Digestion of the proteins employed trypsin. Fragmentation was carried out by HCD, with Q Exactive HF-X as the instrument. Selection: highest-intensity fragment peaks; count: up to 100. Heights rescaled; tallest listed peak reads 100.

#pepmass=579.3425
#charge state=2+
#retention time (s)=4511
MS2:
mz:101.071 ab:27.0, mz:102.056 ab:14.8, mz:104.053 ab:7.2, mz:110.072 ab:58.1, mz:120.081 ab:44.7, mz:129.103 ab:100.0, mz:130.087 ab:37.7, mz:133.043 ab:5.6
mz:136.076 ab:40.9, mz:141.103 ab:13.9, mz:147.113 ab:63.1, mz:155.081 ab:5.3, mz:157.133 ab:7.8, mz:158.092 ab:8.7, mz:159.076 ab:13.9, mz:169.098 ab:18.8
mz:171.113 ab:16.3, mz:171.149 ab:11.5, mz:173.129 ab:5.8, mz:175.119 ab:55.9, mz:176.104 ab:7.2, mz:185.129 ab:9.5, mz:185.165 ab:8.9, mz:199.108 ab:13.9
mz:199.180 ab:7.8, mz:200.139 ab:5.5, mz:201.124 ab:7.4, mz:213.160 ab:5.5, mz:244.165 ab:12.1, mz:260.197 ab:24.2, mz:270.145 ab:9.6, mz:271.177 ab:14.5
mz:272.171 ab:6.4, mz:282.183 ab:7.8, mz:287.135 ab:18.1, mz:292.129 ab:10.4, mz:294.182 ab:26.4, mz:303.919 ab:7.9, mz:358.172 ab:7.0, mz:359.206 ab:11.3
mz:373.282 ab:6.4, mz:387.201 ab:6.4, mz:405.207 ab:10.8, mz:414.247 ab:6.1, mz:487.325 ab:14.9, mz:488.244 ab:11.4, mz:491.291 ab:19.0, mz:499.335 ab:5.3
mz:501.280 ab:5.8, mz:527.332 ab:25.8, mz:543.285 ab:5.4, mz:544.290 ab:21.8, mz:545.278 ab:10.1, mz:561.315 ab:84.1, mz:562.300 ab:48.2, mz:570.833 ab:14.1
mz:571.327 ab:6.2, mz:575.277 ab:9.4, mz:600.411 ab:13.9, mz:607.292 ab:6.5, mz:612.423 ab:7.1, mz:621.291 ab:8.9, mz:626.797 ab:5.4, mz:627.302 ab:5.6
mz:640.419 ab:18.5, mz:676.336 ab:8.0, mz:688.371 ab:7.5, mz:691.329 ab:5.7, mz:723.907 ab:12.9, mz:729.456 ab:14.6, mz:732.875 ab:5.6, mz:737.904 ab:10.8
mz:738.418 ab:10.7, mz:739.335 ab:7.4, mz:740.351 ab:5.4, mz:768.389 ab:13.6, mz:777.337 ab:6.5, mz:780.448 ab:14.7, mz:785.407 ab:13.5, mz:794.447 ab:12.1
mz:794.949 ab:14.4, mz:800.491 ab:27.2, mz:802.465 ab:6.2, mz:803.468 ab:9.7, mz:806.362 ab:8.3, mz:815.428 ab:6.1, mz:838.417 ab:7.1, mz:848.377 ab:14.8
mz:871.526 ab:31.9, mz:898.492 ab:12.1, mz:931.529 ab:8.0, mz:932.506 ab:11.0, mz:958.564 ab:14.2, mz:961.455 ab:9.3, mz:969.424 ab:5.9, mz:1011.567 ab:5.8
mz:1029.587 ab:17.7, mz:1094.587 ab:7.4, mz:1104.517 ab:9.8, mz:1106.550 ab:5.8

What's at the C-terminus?
Lysine, symbol K.

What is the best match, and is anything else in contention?
KADEVLEILK
ID confidence: 0.99
Alternative assignments: none in contention

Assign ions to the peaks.
y1-H2O: 129.103
y1: 147.113
y1-NH3: 130.087
y2: 260.197
y9: 1029.587
imm. E: 102.056
y8: 958.564
p-NH3(2+): 570.833
b7-NH3: 768.389
b7: 785.407
b8: 898.492
y3: 373.282
b9: 1011.567
b2: 200.139
b5: 543.285
Likely interfering peptide: TGQAAELGGLLK [z=2] - b2 159.076, b3 287.135, b4 358.172, y5 487.325, y6 600.411, y7 729.456, y8 800.491, y9 871.526